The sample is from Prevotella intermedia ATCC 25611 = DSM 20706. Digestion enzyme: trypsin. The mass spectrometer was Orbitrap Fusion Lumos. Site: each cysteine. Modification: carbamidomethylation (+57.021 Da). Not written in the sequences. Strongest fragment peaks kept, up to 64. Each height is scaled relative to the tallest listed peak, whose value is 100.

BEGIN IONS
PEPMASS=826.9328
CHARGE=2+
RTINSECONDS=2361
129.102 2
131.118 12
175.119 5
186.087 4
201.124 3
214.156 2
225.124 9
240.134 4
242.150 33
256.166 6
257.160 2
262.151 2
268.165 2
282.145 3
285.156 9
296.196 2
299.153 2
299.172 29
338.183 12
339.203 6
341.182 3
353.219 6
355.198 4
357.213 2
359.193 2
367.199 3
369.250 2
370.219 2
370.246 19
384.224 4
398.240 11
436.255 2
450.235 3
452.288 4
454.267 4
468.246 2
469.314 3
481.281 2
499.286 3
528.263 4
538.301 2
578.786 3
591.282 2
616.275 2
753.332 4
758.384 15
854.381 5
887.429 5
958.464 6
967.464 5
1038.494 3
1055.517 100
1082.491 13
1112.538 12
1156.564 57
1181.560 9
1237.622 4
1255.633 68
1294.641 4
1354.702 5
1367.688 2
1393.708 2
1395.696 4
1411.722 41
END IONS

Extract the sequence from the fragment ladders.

Since the precursor at m/z 826.9328 has charge 2+, its neutral mass is 1651.851 Da.

y ions read from the C-terminal end; the starting point is water plus a proton (19.018):
y1 175.119: +156.101 = R
y2 262.151: +87.032 = S
y4 538.301: +276.150 = tentatively L/I + Y, order unknown
y6 758.384: +220.083 = tentatively G + Y, order unknown
y7 887.429: +129.045 = E
y8 958.464: +71.035 = A
y9 1055.517: +97.053 = P
y10 1156.564: +101.047 = T
y11 1255.633: +99.069 = V
y12 1354.702: +99.069 = V
y13 1411.722: +57.020 = G
Last y ion to whole peptide (MH+): 241.14 = tentatively L/I + Q, order unknown

b series read N-terminus first; origin at a proton (1.007):
b2 242.150: +241.143 = tentatively L/I + Q, order unknown
b3 299.172: +57.022 = G
b4 398.240: +99.068 = V

These steps get as far as (241.143 Da)GVVTPAE(220.083 Da)(276.150 Da)SR, leaving the gaps open.

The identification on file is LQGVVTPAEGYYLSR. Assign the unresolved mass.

- LQ: calculated 241.143, observed 241.143
- GY: calculated 220.085, observed 220.083
- YL: calculated 276.147, observed 276.150
Calculated mass 1651.857 Da; observed 1651.851 Da.

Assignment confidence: high
Annotation: 175.119 -> y1, 186.087 -> QG internal, 201.124 -> VT internal, 214.156 -> a2, 225.124 -> b2-17, 242.150 -> b2, 256.166 -> GVV internal, 262.151 -> y2, 282.145 -> b3-17, 285.156 -> QGV internal, 299.172 -> b3, 357.213 -> GVVT internal, 370.246 -> a4, 384.224 -> QGVV internal, 398.240 -> b4, 528.263 -> y9^2, 538.301 -> y4, 578.786 -> y10^2, 758.384 -> y6, 887.429 -> y7, 958.464 -> y8, 1038.494 -> y9-17, 1055.517 -> y9, 1156.564 -> y10, 1237.622 -> y11-18, 1255.633 -> y11, 1354.702 -> y12, 1393.708 -> y13-18, 1411.722 -> y13
Looks chimeric with: VSATLVDLTHYDYR/2 at m/z 826.92, with 338.183 -> y2, 359.193 -> b4, 616.275 -> y4, 753.332 -> y5, 854.381 -> y6, 967.464 -> y7, 1082.491 -> y8, 1181.560 -> y9, 1294.641 -> y10, 1395.696 -> y11